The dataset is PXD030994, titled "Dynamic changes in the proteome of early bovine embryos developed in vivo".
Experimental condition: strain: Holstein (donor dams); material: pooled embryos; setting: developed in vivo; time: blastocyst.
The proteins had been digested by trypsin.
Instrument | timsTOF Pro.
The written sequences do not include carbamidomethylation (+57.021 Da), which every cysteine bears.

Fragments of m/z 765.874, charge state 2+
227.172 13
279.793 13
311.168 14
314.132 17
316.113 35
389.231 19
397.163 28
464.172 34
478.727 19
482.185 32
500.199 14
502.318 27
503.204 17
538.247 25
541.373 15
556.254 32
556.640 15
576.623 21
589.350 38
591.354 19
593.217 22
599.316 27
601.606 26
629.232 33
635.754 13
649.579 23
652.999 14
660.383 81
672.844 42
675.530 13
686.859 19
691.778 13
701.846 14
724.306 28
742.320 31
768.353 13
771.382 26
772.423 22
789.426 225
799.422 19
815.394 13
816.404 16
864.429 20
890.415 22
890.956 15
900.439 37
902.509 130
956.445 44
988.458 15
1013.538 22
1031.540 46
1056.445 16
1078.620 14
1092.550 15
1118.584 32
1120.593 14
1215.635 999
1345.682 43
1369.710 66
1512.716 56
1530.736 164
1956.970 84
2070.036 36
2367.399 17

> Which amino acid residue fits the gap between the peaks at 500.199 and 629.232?
Gap 129.033: glutamate (E), residue mass 129.043.

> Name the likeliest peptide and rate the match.
EGEPSEIEASLEIK [confident, 99%]

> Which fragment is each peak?
1215.635	y11
789.426	y7
1530.736	p
902.509	y8
660.383	y6
1031.540	y9
672.844	y12++
589.350	y5
316.113	b3
629.232	b6
482.185	b5-H2O
556.254	internal-PSEIE
1118.584	y10
742.320	b7
724.306	b7-H2O
599.316	y11-H2O++
502.318	y4
1013.538	y9-H2O
389.231	y3
314.132	internal-EPS
500.199	b5